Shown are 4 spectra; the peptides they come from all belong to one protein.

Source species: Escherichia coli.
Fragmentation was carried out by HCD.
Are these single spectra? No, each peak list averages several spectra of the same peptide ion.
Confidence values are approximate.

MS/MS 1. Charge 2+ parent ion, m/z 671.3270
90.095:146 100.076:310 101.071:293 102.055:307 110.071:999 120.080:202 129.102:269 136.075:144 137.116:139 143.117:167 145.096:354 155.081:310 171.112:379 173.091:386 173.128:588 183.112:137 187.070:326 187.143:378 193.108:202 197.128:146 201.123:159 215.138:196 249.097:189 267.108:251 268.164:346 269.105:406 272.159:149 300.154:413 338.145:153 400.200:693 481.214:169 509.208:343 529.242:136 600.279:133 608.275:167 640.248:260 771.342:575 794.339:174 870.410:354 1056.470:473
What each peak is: 102.055 imm E, 110.071 imm H, 145.096 a2, 155.081 b2-H2O, 173.091 b2, 268.164 b3-H2O, 272.159 TLG internal, 300.154 LGE internal, 338.145 AEH internal, 400.200 y3, 529.242 y4, 600.279 y5, 771.342 y7, 870.410 y8, 1056.470 y10
Peptide candidates:
  ATLGEVGNAEHML [near certain, 99%]

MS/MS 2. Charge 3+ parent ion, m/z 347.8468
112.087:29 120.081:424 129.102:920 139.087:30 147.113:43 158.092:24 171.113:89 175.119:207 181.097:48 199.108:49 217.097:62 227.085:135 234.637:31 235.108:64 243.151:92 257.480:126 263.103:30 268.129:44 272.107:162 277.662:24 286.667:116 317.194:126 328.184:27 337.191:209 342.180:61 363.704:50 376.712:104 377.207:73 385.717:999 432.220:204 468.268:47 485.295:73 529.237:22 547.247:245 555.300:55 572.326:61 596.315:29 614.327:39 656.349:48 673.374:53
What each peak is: 112.087 imm R-NH3, 158.092 y1-NH3, 171.113 PT-CO internal, 175.119 y1, 181.097 PT-H2O internal, 199.108 PT internal, 234.637 y4-NH3++, 243.151 y4++, 257.480 y7+++, 272.107 b2, 277.662 y5-H2O++, 286.667 y5++, 328.184 y6-H2O++, 337.191 y6++, 376.712 y7-H2O++, 377.207 y7-NH3++, 385.717 y7++, 468.268 y4-NH3, 485.295 y4, 555.300 y5-NH3, 572.326 y5, 596.315 PTSPGR internal, 656.349 y6-NH3, 673.374 y6
Peptide candidates:
  C[Pyro-carbamidomethyl]KPTSPGRR [near certain, 99%]

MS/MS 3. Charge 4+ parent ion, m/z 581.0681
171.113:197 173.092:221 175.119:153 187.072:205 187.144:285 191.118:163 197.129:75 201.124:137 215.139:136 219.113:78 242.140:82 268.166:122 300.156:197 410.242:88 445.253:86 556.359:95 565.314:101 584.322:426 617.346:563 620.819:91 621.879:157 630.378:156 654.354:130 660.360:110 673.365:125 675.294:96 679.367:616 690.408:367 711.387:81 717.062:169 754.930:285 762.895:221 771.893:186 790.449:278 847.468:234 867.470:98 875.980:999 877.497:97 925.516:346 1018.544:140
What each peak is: 171.113 LG internal, 173.092 b2, 175.119 y1, 187.072 GE internal, 187.144 TL-CO internal, 197.129 TL-H2O internal, 215.139 TL internal, 268.166 b3-H2O, 300.156 LGE internal, 445.253 y5, 556.359 y11++, 565.314 y16+++, 584.322 y17+++, 617.346 y18+++, 621.879 y12++, 660.360 y19+++, 679.367 y20+++, 690.408 y13++, 717.062 y21+++, 754.930 y14++, 790.449 y15++, 847.468 y16++, 867.470 y17-NH3++, 875.980 y17++, 925.516 y18++, 1018.544 y20++
Peptide candidates:
  ATLGEVGNAEHMLRVLGKAGAAR [near certain, 99%]

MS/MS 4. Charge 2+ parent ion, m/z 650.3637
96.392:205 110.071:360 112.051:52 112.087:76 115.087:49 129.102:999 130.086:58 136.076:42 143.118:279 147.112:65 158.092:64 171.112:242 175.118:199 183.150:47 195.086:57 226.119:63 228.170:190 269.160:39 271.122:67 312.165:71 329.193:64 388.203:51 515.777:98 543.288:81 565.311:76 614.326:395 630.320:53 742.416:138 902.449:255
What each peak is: 112.087 imm R-NH3, 143.118 a2, 158.092 y1-NH3, 171.112 b2, 175.118 y1, 228.170 VK internal, 312.165 y3-NH3, 329.193 y3, 388.203 VKC[Carbamidomethyl] internal, 515.777 y9++, 565.311 y10++, 614.326 y6, 742.416 y7, 902.449 y8
Peptide candidates:
  AVVKC[Carbamidomethyl]KPTSPGR [near certain, 99%]

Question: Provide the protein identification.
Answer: Large ribosomal subunit protein uL2 (rplB, P60422).

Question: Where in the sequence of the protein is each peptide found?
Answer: AVVKCKPTSPGR (2-13), CKPTSPGRR (6-14), ATLGEVGNAEHML (190-202), ATLGEVGNAEHMLRVLGKAGAAR (190-212).

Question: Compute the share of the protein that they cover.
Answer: Together they cover 36 out of 273 residues (13%).